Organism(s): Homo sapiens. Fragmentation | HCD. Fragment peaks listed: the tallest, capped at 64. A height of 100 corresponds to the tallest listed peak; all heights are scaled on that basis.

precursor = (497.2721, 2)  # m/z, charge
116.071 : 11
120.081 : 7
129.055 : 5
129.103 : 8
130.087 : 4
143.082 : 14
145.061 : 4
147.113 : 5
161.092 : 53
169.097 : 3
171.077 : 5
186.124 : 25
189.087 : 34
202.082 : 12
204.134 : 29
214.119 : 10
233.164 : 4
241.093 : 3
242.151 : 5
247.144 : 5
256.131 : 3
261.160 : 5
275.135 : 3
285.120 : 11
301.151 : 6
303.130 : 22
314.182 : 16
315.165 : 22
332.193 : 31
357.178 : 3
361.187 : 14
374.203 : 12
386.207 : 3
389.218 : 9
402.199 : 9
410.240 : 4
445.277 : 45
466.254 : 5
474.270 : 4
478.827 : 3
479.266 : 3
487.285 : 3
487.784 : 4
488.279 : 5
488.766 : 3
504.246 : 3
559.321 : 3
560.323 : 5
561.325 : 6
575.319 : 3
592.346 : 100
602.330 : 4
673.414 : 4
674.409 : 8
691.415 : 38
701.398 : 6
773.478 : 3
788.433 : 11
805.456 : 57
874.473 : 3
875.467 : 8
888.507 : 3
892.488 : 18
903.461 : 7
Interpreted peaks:
147.113 → y1+
204.134 → y2+
332.193 → y3+
445.277 → y4+
592.346 → y5+
691.415 → y6+
805.456 → y7+
892.488 → y8+
189.087 → b2+
303.130 → b3+
402.199 → b4+
129.103 → y1-H2O+
130.087 → y1-NH3+
186.124 → y2-H2O+
314.182 → y3-H2O+
315.165 → y3-NH3+
575.319 → y5-NH3+
788.433 → y7-NH3+
874.473 → y8-H2O+
875.467 → y8-NH3+
171.077 → b2-H2O+
285.120 → b3-H2O+
161.092 → a2+
275.135 → a3+
374.203 → a4+
202.082 → int SN
214.119 → int NV
233.164 → int FL-CO
242.151 → int LQ
247.144 → int VF
261.160 → int FL
301.151 → int SNV
361.187 → int NVF
389.218 → int FLQ
474.270 → int NVFL
120.081 → F immonium
First choice: TSNVFLQGK (prob. 0.99)
Mods: none; Calculated monoisotopic mass: 992.5291 Da; Error: +0.6 ppm; Protein: Mitochondrial genome maintenance exonuclease 1 (MGME1, Q9BQP7); Position in protein: 169-177; Measured neutral mass: 992.530 Da; Order taken from the database: none